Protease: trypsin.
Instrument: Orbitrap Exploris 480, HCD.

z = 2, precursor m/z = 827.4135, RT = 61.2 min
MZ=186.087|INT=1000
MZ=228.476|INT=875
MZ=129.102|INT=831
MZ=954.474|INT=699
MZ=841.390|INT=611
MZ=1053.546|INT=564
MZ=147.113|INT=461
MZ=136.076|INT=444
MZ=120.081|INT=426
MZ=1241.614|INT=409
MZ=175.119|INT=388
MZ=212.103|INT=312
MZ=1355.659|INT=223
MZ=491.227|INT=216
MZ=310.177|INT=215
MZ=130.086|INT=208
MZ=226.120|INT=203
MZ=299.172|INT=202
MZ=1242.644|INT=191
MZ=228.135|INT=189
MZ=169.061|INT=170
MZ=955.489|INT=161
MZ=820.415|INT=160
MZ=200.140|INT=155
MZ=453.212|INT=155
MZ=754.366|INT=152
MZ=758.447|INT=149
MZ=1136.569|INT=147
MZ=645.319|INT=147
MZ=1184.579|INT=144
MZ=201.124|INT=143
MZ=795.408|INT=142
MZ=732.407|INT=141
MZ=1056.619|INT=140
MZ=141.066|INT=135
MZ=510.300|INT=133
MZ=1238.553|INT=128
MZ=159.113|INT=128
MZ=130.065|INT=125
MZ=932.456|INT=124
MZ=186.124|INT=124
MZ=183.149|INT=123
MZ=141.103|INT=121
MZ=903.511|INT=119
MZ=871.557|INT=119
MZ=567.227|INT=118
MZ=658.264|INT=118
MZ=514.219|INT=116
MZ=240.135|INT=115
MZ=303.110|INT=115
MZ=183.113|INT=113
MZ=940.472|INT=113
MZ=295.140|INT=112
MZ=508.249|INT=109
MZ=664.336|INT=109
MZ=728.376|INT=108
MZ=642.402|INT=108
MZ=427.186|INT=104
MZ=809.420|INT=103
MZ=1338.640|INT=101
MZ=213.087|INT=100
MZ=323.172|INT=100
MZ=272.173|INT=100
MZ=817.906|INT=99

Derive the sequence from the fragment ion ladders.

The precursor ion at m/z 827.4135 carries charge 2+, so its neutral mass is 1652.812 Da.

The y series goes from the C-terminus, and its starting value is water plus a proton (19.018):
y1 147.113: +128.095 = K
y2 310.177: +163.064 = Y
y4 510.300: +200.123 = a gap, perhaps L/I + S, or T + V
y6 754.366: +244.066 = a gap, perhaps D + E
y7 841.390: +87.024 = S
y8 954.474: +113.084 = L/I
y9 1053.546: +99.072 = V
y10 1184.579: +131.033 = M
y11 1241.614: +57.035 = G
y12 1355.659: +114.045 = N
From the end of the y ladder to the whole peptide (MH+): 298.16 = an unresolved gap

The b series goes from the N-terminus, and its starting value is a proton (1.007):
b2 186.087: +185.080 = a gap, perhaps A + N, or G + Q
b3 299.172: +113.085 = L/I

What the steps support is {185.080}LNGMVLS{244.066}{200.123}YK; they leave the rest open. Read L as L or I.

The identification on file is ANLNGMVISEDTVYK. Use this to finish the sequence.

The gap of 185.080 is AN, calculated 185.080.
The gap of 244.066 is ED, calculated 244.070.
The gap of 200.123 is TV, calculated 200.116.
Total: 1652.808 Da calculated, 1652.812 Da from the precursor.

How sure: 99%
Marked peaks:
186.09 → b2+
129.10 → y1-H2O+
954.47 → y8+
841.39 → y7+
1053.55 → y9+
147.11 → y1+
136.08 → imm. Y
1241.61 → y11+
1355.66 → y12+
310.18 → y2+
130.09 → y1-NH3+
299.17 → b3+
228.14 → NL internal
169.06 → b2-NH3+
200.14 → NL-CO internal
453.21 → b5-NH3+
754.37 → y6+
1184.58 → y10+
201.12 → IS internal
795.41 → b8-H2O+
510.30 → y4+
303.11 → NGM internal
183.11 → IS-H2O internal
1338.64 → y12-NH3+